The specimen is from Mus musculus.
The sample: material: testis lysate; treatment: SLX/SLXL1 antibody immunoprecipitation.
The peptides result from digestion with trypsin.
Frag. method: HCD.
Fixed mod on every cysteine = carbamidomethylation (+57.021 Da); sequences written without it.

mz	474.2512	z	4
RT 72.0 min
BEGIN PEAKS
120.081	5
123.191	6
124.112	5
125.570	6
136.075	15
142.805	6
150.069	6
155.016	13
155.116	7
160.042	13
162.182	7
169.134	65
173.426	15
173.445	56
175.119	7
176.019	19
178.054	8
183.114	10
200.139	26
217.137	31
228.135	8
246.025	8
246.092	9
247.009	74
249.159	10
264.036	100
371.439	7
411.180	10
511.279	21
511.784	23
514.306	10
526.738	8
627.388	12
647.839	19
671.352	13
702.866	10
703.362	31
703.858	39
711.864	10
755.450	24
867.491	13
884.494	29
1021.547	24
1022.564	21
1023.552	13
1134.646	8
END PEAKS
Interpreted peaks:
514.31 → y4
627.39 → y5 +L
755.45 → y6 +Q
884.49 → y7 +E
1021.55 → y8 +H
511.28 → y8++
1134.65 → y9 +I
647.84 → y10++ +C
711.86 → y11++ +Q
702.87 → y11-H2O++
703.36 → y11-NH3++
217.14 → a2
411.18 → internal CIH
511.78 → y8++ M+1
703.86 → y11-NH3++ M+1
Proposed sequence: LMNLQCIHEQLNRPK
Certainty: 0.99
Calculated monoisotopic mass: 1892.9713 Da; Error: +2.3 ppm; Measured neutral mass: 1892.976 Da; Residues the ladder does not order: L1-L4, N12-K15